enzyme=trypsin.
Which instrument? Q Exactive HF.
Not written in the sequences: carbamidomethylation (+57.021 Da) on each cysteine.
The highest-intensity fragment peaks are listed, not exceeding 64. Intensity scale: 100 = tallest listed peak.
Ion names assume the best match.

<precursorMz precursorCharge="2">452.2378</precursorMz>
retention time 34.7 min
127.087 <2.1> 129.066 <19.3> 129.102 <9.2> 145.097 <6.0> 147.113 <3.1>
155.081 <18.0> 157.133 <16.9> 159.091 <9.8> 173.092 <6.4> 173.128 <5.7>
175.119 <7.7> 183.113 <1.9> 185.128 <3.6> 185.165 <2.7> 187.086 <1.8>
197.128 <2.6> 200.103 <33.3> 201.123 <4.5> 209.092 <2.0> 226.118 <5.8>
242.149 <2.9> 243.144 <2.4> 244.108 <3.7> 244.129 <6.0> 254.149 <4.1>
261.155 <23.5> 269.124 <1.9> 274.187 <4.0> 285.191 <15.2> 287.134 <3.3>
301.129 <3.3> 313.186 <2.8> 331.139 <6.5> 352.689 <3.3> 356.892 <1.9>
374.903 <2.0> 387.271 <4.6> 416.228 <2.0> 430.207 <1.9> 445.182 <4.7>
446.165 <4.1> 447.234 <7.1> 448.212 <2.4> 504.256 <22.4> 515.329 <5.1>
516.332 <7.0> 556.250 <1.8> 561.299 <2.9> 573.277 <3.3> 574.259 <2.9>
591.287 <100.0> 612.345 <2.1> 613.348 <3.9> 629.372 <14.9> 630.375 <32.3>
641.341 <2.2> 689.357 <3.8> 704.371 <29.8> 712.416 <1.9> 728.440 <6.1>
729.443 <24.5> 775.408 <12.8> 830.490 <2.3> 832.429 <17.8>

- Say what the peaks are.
  147.11 -> y1; 261.16 -> y2; 447.23 -> y3; 504.26 -> y4; 591.29 -> y5; 704.37 -> y6; 352.69 -> y6++; 775.41 -> y7; 832.43 -> y8; 129.07 -> b2; 200.10 -> b3; 313.19 -> b4; 129.10 -> y1-H2O; 243.14 -> y2-H2O; 244.13 -> y2-NH3; 430.21 -> y3-NH3; 573.28 -> y5-H2O; 574.26 -> y5-NH3; 285.19 -> a4; 157.13 -> internal AI-CO; 173.13 -> internal IS-CO; 183.11 -> internal IS-H2O; 185.13 -> internal AI; 201.12 -> internal IS; 242.15 -> internal GAI; 244.11 -> internal GW; 301.13 -> internal WN; 331.14 -> internal SGW; 445.18 -> internal SGWN; 159.09 -> immonium W

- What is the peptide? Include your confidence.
  1) AGAISGWNK: 0.99